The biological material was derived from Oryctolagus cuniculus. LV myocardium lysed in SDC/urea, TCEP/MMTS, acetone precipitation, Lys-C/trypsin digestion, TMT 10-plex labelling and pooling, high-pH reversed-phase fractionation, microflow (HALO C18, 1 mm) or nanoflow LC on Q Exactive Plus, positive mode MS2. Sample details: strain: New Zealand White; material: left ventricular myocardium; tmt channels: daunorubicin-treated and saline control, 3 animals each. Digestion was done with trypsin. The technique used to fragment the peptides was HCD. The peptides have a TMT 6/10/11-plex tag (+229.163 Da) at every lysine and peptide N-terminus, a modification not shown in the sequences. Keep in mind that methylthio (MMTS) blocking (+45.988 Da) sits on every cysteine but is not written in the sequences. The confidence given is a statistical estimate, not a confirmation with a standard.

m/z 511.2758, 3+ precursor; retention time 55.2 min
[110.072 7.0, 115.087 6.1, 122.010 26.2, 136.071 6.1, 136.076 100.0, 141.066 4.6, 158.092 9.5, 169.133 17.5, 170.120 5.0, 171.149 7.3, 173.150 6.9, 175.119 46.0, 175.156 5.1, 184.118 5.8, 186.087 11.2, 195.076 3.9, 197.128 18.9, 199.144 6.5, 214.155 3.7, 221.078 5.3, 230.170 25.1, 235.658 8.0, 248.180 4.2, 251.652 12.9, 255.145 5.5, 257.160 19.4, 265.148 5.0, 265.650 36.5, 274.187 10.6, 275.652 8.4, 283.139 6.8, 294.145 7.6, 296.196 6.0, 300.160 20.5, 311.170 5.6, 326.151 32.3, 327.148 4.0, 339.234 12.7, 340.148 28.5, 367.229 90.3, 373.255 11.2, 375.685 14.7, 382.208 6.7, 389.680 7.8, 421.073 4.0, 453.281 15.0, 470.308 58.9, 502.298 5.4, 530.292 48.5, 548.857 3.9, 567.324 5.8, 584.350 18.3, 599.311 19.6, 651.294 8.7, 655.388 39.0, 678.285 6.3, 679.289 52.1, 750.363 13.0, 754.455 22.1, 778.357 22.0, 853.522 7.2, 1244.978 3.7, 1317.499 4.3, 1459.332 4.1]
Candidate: HYCVVANPVVR
Probability correct: 0.99
Mods: only the fixed ones; Theoretical neutral mass: 1530.8002 Da; Share of listed intensity explained: 78%; Cleavages seen: 10 of 10; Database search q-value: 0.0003; Organism: Oryctolagus cuniculus; Measured neutral mass: 1530.806 Da
What each peak is: 136.076 [immonium Y], 367.229 [b1], 470.308 [y4], 679.289 [b3], 530.292 [b2], 175.119 [y1], 655.388 [y6], 265.650 [b2 2+], 340.148 [b3 2+], 230.170 [intact tag], 754.455 [y7], 778.357 [b4], 257.160 [y2-NH3], 197.128 [internal-PV], 584.350 [y5], 169.133 [internal-PV-CO], 453.281 [y4-NH3], 750.363 [a4], 339.234 [a1], 186.087 [internal-AN], 373.255 [y3], 274.187 [y2], 158.092 [y1-NH3], 651.294 [a3], 235.658 [y4 2+], 389.680 [b4 2+], 171.149 [internal-VV-CO], 853.522 [y8], 110.072 [immonium H], 283.139 [internal-ANP], 382.208 [internal-VANP], 199.144 [internal-VV], 296.196 [internal-PVV], 567.324 [y5-NH3], 184.118 [b1 2+], 311.170 [internal-NPV], 502.298 [a2]